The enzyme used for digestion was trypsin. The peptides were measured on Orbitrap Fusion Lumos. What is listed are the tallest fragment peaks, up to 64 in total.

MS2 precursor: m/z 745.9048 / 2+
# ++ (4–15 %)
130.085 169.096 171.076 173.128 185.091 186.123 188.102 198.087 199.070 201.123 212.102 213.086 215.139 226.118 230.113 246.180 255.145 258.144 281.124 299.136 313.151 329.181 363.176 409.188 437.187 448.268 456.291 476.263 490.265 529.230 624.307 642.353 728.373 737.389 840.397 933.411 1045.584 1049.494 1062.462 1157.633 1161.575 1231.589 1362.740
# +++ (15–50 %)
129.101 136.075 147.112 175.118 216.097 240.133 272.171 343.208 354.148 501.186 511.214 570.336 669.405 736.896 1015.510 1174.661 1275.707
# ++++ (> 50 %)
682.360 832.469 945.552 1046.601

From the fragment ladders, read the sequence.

With a charge of 2+, the precursor at m/z 745.9048 amounts to 1489.795 Da as a neutral molecule.

y ladder (C-terminus first), start = water + proton (19.018):
y1 175.118: +156.100 = R
y2 272.171: +97.053 = P
y3 343.208: +71.037 = A
y4 456.291: +113.083 = L/I
y5 570.336: +114.045 = N
y6 669.405: +99.069 = V
y7 832.469: +163.064 = Y
y8 945.552: +113.083 = L/I
y9 1046.601: +101.049 = T
y10 1174.661: +128.060 = Q
y11 1275.707: +101.046 = T
y12 1362.740: +87.033 = S
Whole peptide (MH+) minus the last y ion: 128.06 = Q

This spectrum was matched to QSTQTLYVNIAPR, which has a computed mass of 1489.789 Da. Note that the steps do not separate L from I.

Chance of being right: 0.99
Marked peaks:
136.075  Y immonium
169.096  internal AP
175.118  y1
188.102  a2
198.087  b2-H2O
199.070  b2-NH3
212.102  internal TQ-H2O
215.139  internal TL
216.097  b2
230.113  internal TQ
255.145  y2-NH3
272.171  y2
299.136  b3-H2O
343.208  y3
456.291  y4
490.265  internal LYVN
529.230  b5-NH3
570.336  y5
669.405  y6
736.896  precursor-H2O^2+
737.389  precursor-NH3^2+
832.469  y7
945.552  y8
1046.601  y9
1157.633  y10-NH3
1174.661  y10
1275.707  y11
1362.740  y12